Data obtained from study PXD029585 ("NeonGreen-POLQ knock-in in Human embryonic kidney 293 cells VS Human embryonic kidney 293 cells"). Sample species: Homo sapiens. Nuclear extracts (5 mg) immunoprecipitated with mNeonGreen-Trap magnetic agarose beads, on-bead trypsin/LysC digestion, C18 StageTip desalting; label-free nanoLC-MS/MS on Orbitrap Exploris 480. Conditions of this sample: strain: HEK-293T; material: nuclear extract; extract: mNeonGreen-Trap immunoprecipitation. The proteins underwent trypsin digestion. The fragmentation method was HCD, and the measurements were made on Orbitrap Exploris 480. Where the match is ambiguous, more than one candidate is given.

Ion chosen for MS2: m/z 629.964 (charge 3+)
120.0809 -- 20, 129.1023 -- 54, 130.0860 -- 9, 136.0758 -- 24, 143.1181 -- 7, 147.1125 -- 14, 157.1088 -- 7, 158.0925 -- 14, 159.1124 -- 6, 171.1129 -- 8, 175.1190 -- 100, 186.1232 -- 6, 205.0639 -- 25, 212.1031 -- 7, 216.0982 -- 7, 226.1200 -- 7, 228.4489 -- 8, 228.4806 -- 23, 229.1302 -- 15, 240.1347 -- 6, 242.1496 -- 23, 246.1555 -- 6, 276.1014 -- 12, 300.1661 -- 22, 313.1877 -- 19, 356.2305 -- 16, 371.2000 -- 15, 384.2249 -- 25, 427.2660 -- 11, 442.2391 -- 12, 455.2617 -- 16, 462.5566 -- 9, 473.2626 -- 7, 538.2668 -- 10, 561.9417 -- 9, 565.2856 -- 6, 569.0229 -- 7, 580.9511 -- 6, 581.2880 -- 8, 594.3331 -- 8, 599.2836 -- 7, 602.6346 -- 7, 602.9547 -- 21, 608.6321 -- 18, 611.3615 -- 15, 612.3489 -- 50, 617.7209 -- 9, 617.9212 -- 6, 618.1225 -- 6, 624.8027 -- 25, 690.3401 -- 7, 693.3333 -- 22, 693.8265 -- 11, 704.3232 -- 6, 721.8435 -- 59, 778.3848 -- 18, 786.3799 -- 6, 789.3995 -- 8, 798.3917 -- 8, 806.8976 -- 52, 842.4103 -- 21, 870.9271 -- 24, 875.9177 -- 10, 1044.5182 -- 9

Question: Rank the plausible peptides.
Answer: M[Oxidation]GAGLGHGMDRVGSEIER (high, 99%)

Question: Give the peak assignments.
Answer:
157.11: y1-H2O
158.09: y1-NH3
175.12: y1
205.06: b2
212.10: b3-CH4SO
242.15: int(AGL)
276.10: b3
473.26: y8++
538.27: y15+++
561.94: y16+++
580.95: y17+++
581.29: y17+++ iso1
608.63: prec-CH4SO+++
624.80: y11++
690.34: y6
693.33: y12++
721.84: y13++
778.38: y14++
806.90: y15++
842.41: y16++
870.93: y17++